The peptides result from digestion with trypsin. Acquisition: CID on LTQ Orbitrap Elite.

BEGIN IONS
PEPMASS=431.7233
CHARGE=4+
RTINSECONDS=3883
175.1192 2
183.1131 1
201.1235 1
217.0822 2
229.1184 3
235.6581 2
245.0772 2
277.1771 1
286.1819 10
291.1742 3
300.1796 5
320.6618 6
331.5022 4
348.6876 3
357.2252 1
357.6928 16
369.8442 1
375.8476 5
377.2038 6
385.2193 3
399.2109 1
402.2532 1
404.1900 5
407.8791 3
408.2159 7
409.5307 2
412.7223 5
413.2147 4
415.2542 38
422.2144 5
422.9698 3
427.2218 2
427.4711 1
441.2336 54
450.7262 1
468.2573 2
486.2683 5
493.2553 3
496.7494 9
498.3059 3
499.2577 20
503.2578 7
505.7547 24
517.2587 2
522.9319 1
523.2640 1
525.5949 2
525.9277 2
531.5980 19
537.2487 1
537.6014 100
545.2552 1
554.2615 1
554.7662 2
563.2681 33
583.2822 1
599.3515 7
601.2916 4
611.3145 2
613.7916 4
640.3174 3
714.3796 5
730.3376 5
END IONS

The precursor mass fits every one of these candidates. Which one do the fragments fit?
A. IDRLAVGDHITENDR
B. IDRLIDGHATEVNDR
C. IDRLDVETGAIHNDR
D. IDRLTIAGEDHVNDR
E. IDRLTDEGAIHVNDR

(E)

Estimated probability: 99%
Identified fragments: 175.1192 (y1) | 201.1235 (a2) | 217.0822 (internal TD) | 229.1184 (b2) | 245.0772 (internal DE) | 291.1742 (b5-H2O²⁺) | 300.1796 (b5²⁺) | 320.6618 (y5²⁺) | 348.6876 (b6-H2O²⁺) | 357.2252 (a3) | 357.6928 (b6²⁺) | 375.8476 (y10³⁺) | 377.2038 (y6²⁺) | 385.2193 (b3) | 404.1900 (y3) | 407.8791 (b11³⁺) | 409.5307 (y11³⁺) | 412.7223 (y7²⁺) | 422.2144 (b7²⁺) | 427.2218 (parent-H2O⁴⁺) | 427.4711 (parent-NH3⁴⁺) | 441.2336 (y8²⁺) | 450.7262 (b8²⁺) | 486.2683 (internal DRLT) | 496.7494 (y9-H2O²⁺) | 498.3059 (b4) | 499.2577 (y13³⁺) | 503.2578 (y4) | 505.7547 (y9²⁺) | 517.2587 (b14³⁺) | 537.6014 (y14³⁺) | 554.2615 (y10-H2O²⁺) | 563.2681 (y10²⁺) | 599.3515 (b5) | 611.3145 (b11²⁺) | 613.7916 (y11²⁺) | 640.3174 (y5) | 714.3796 (b6)